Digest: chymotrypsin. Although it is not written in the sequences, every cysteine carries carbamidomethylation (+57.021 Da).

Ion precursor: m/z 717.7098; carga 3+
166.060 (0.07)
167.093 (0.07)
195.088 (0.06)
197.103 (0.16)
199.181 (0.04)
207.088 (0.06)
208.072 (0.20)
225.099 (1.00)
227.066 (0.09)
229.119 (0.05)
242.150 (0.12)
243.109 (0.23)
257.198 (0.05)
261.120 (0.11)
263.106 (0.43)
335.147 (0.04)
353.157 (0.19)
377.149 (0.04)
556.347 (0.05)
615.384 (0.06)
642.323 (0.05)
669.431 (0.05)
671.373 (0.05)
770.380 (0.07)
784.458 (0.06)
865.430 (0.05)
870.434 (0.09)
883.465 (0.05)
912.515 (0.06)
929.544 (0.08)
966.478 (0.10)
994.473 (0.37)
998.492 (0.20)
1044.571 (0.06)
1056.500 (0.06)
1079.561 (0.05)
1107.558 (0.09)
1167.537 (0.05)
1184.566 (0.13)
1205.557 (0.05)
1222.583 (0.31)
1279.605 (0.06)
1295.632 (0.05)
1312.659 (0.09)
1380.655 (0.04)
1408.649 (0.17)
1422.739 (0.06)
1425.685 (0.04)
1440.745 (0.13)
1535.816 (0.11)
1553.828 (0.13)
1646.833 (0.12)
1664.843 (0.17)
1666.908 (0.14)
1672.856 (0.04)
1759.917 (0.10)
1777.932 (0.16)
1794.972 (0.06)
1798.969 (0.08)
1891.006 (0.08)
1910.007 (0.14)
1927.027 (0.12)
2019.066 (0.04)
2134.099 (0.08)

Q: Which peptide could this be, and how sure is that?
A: SHQLERNEIDGEKKIIQN - 99%

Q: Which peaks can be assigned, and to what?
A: a(2) 197.103, b(2)-H2O 207.088, b(2) 225.099, int. ID 229.119, int. QL 242.150, y(2)-H2O 243.109, int. KK 257.198, y(2) 261.120, b(3)-H2O 335.147, b(3) 353.157, y(5) 615.384, b(7) 865.430, y(8)-NH3 912.515, y(8) 929.544, a(8) 966.478, b(8) 994.473, y(9) 1044.571, a(9) 1079.561, b(9) 1107.558, b(10)-NH3 1205.557, b(10) 1222.583, b(11) 1279.605, a(12) 1380.655, b(12) 1408.649, b(14)-H2O 1646.833, b(14) 1664.843, b(15)-H2O 1759.917, b(15) 1777.932, y(15) 1798.969, b(16) 1891.006, y(16)-NH3 1910.007, y(16) 1927.027, b(17) 2019.066

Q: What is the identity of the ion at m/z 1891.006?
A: m/z 1891.006 is identified as b(16), representing the first 16 residues (SHQLERNEIDGEKKII), charge 1+.

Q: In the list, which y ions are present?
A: y2, y5, y8, y9, y15 and y16.

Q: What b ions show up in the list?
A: b2, b3, b7, b8, b9, b10, b11, b12, b14, b15, b16 and b17.

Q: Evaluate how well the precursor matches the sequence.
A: The calculated m/z comes out at 717.7099, for an error of -0.2 ppm.